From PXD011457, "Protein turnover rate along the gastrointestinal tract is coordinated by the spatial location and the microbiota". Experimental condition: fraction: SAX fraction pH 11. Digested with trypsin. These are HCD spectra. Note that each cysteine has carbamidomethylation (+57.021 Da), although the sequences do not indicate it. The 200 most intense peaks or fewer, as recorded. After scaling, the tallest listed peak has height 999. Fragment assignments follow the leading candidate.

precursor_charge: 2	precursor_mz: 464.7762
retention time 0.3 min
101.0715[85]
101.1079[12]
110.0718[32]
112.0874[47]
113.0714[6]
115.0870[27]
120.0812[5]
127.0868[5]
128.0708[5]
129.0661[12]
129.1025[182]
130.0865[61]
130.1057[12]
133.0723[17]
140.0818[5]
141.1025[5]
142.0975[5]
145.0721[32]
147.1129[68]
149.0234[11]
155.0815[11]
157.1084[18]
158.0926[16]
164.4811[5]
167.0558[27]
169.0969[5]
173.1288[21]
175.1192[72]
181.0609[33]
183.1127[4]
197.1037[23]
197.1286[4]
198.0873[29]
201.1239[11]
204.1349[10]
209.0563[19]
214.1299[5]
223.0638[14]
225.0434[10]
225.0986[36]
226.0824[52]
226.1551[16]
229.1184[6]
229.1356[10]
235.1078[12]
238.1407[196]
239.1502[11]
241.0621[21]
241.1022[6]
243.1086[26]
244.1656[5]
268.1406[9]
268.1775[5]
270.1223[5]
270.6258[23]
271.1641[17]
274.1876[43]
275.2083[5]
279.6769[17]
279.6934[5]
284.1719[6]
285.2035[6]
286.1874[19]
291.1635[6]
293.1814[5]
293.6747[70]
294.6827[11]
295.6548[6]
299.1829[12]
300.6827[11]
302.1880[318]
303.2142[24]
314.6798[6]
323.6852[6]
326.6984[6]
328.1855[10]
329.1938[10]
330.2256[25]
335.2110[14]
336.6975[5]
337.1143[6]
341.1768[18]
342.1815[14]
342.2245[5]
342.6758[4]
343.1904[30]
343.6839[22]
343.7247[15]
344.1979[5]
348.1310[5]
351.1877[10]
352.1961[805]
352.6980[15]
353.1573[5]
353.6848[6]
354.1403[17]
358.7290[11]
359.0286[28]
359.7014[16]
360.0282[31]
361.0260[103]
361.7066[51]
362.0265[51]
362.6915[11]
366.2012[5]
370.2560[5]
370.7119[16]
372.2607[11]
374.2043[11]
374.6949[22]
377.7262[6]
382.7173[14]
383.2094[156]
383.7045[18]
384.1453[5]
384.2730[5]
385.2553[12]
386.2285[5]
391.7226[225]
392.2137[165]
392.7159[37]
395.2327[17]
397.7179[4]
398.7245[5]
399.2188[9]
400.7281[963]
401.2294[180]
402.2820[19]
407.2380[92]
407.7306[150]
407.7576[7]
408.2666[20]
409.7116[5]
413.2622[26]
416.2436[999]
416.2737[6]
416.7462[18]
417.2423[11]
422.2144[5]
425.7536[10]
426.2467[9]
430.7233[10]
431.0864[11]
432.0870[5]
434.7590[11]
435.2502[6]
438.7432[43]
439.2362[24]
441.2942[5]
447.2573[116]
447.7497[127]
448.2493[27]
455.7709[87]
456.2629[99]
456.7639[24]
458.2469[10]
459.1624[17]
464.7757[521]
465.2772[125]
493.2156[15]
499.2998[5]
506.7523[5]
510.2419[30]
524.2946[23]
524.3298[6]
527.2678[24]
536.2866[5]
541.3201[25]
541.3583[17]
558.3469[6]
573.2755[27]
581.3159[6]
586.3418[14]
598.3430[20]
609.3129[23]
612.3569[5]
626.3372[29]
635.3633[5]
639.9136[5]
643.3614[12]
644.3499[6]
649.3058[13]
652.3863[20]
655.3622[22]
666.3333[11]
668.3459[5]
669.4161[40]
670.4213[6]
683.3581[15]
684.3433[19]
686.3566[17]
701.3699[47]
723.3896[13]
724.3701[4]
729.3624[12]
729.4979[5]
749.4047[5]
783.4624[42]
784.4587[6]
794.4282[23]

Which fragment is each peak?
  147.11 y1
  303.21 y2
  402.28 y3
  279.69 y4^2
  343.72 y5^2
  243.11 b2
  527.27 b4
  626.34 b5
  391.72 b6^2
  129.10 y1-H2O
  130.09 y1-NH3
  285.20 y2-H2O
  286.19 y2-NH3
  384.27 y3-H2O
  385.26 y3-NH3
  541.36 y4-NH3
  669.42 y5-NH3
  335.21 y5-NH3^2
  783.46 y6-NH3
  225.10 b2-H2O
  226.08 b2-NH3
  353.16 b3-H2O
  354.14 b3-NH3
  510.24 b4-NH3
  609.31 b5-NH3
  382.72 b6-H2O^2
  383.21 b6-NH3^2
  101.07 a1
  598.34 a5
  455.77 p-H2O^2
  456.26 p-NH3^2
  464.78 p^2
  101.11 Imm-K
  112.09 Imm-R-NH3
  130.11 y1-H2O 13C
  456.76 p-NH3^2 13C
  465.28 p^2 13C
  670.42 y5-NH3 13C
  784.46 y6-NH3 13C

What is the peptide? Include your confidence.
QNQRVRK
P(correct): 0.90
Next best: none close

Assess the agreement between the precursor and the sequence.
The deviation from the calculated m/z of 464.7754 is +1.7 ppm.

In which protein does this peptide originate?
Transducin beta-like protein 2 (Tbl2, Q9R099), residues 59 to 65.

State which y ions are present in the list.
y1, y2, y3, y4 and y5.

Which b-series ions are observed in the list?
b2, b4, b5 and b6.